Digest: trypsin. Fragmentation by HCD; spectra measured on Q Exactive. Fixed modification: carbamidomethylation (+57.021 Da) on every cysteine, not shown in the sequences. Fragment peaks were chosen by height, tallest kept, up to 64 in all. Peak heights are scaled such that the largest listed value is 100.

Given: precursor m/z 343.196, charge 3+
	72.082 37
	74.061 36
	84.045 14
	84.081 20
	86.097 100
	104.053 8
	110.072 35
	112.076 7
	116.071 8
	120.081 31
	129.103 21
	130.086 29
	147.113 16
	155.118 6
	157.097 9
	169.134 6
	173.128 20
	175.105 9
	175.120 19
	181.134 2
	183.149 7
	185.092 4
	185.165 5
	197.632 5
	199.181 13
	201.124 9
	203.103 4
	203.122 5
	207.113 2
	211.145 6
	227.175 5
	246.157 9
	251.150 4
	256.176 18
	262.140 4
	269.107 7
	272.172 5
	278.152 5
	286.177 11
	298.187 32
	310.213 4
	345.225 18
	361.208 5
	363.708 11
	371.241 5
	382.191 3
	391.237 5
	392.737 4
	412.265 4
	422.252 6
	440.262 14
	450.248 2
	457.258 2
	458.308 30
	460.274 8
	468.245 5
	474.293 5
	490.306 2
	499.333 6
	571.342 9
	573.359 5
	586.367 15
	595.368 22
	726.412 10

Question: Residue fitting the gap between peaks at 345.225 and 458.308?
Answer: A difference of 113.083 is observed; it matches leucine or isoleucine (L/I), residue mass 113.084.

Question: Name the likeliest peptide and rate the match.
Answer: TTVMHLVAR, probability 99%

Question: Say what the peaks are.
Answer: 175.120 (y(1)), 246.157 (y(2)), 345.225 (y(3)), 458.308 (y(4)), 595.368 (y(5)), 298.187 (y(5)^2+), 726.412 (y(6)), 363.708 (y(6)^2+), 203.103 (b(2)), 185.092 (b(2)-H2O), 74.061 (a(1)), 175.105 (a(2)), 173.128 (int(TV-CO)), 201.124 (int(TV)), 251.150 (int(HL)), 269.107 (int(MH)), 382.191 (int(MHL)), 72.082 (V immonium), 86.097 (L/I immonium), 104.053 (M immonium), 110.072 (H immonium)

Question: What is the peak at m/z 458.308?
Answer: Ion y(4) is the peak at m/z 458.308: the last 4 residues (LVAR), charge 1+.

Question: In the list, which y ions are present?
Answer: y1, y2, y3, y4, y5 and y6.

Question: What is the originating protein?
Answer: Ubiquitin-like protein 3 (Ubl3, Q9Z2M6), residues 83 to 91.